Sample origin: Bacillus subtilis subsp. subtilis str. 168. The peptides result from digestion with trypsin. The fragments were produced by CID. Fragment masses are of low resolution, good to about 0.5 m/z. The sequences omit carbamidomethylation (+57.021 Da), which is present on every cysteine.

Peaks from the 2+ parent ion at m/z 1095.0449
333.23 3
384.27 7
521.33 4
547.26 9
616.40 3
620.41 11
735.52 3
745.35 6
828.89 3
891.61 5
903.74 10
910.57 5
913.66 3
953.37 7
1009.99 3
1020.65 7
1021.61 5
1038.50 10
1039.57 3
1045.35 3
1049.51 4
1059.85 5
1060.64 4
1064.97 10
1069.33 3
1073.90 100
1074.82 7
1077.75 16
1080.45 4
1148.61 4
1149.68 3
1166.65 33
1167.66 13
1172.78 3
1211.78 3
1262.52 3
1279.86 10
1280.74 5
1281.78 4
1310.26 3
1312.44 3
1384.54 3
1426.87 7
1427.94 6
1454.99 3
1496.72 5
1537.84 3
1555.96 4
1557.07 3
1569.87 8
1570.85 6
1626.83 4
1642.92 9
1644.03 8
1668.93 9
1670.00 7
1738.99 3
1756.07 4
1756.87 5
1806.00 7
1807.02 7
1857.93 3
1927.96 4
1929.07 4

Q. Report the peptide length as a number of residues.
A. Number of residues: 20.

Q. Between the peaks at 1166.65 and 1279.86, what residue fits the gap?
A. gap=113.21; residue=leucine or isoleucine (L/I); residue mass=113.08

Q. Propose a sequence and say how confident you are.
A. (carb)-GAIVYSEFIGAFRDVSTADK
Est. probability: 0.85

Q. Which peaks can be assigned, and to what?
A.
ion	m/z
y3	333.23
y5	521.33
y6	620.41
y8	891.61
y9	1038.50
y11	1166.65
y12	1279.86
y14	1555.96
y15	1642.92
y16	1806.00
y16²⁺	903.74
y19²⁺	1045.35
b4	384.27
b5	547.26
b8	910.57
b14	1569.87
b15	1668.93
b16	1756.07
b18	1927.96
y9-H2O	1020.65
y11-H2O	1148.61
y14-H2O	1537.84
b6-H2O	616.40
b7-H2O	745.35
b16-NH3	1738.99
y9 isotope	1039.57
y11 isotope	1167.66
y14 isotope	1557.07
b14 isotope	1570.85
y15 isotope	1644.03
b15 isotope	1670.00
y16 isotope	1807.02
b18 isotope	1929.07

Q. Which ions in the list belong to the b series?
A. b4, b5, b8, b14, b15, b16 and b18.

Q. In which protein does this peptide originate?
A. Uncharacterized acyl--CoA ligase YtcI (ytcI, C0SPB0), residues 117 to 136.

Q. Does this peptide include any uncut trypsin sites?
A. 1 skipped, after R13.

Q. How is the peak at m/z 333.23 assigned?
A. It is y3 at m/z 333.23: the last 3 residues (ADK), charge 1+.